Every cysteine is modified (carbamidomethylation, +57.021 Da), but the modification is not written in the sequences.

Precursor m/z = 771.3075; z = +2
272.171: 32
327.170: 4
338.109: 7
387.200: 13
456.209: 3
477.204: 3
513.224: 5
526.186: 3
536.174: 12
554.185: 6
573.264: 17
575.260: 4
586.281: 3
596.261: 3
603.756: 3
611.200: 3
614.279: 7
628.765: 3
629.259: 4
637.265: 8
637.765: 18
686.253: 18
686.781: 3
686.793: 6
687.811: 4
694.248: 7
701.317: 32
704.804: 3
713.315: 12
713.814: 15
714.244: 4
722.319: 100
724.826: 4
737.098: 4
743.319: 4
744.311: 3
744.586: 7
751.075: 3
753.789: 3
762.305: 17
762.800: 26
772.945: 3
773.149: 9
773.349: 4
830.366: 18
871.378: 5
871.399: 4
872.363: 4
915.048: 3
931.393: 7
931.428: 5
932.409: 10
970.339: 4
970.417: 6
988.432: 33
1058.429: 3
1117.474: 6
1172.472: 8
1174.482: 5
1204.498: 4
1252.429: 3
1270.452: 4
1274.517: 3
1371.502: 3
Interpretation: AVS(+79.97)SEGTEQGEDPR
P(correct): 95%
Molecular formula: C57H93N18O30P | Calculated monoisotopic mass: 1540.6043 Da | Bonds covered: 10 of 13 | Protein: Synaptopodin-2 (SYNPO2, Q9UMS6) | Location: 327-340 | Species: Homo sapiens | Order not shown by the fragments: A1-V2, G10-E11, P13-R14
Matched peaks:
- y2, 272.171
- y3, 387.200
- y5, 573.264
- y6, 701.317
- y7, 830.366
- y8, 931.428
- y9, 988.432
- y10, 1117.474
- y11, 1204.498
- y12, 1371.502
- y12^2, 686.253
- b3, 338.109
- b5, 554.185
- b6, 611.200
- b12, 1270.452
- y9-H2O, 970.417
- y12-H3PO4^2, 637.265
- y13-H3PO4^2, 686.793
- b4-H3PO4, 327.170
- b5-H3PO4, 456.209
- b5-H2O, 536.174
- b6-H3PO4, 513.224
- b7-H3PO4, 614.279
- b7-H2O, 694.248
- b8-H3PO4, 743.319
- b9-H3PO4, 871.378
- b12-H3PO4, 1172.472
- b12-H2O, 1252.429
- prec-H3PO4^2, 722.319
- prec-H2O^2, 762.305
- prec-NH3^2, 762.800

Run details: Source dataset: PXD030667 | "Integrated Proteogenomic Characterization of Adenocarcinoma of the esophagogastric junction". The sample is from Homo sapiens. enzyme=trypsin. The peptides were measured on autoflex.